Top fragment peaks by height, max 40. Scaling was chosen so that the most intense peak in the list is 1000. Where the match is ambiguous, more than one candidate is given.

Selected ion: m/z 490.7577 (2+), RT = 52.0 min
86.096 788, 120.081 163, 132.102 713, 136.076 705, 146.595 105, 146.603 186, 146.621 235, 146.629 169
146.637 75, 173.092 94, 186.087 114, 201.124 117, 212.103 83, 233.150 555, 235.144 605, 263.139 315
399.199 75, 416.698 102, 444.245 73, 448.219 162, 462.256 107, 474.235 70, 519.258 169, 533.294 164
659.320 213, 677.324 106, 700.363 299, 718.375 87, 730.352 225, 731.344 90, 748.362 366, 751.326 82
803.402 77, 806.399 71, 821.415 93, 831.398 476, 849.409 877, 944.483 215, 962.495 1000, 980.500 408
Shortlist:
#1 YVGQAGTATL (0.99)
PTMs: none; Elemental formula: C43H69N11O15; Monoisotopic mass: 979.4975 Da; Error: +3.5 ppm; Intensity explained: 73%; From protein: Catenin delta-1 (CTNND1, O60716); Taxon: Homo sapiens; Residues whose order the peaks leave open: Y1-V2, G3-Q4, G6-T7
Assigned peaks: immonium L/I at 86.10; y1 at 132.10; immonium Y at 136.08; int(TA) at 173.09; int(GQ) at 186.09; y2 at 233.15; a2 at 235.14; b2 at 263.14; y5-H2O at 444.25; b4 at 448.22; y5 at 462.26; b5 at 519.26; y6 at 533.29; b7-H2O at 659.32; b7 at 677.32; y8-H2O at 700.36; y8 at 718.38; b8-H2O at 730.35; b8-NH3 at 731.34; b8 at 748.36; a9 at 821.42; b9-H2O at 831.40; b9 at 849.41; precursor at 980.50

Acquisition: organism=Homo sapiens. Conditions of this sample: run type: fraction series; strain: SK-N-MC expressing HLA-A*02:01; material: cells; health: Ewing sarcoma; treatment: untreated; extract: HLA class I peptides (bb7.2 immunoprecipitation); fraction: 4. There was no protease digestion in this experiment. Note that the instrument was Orbitrap Fusion.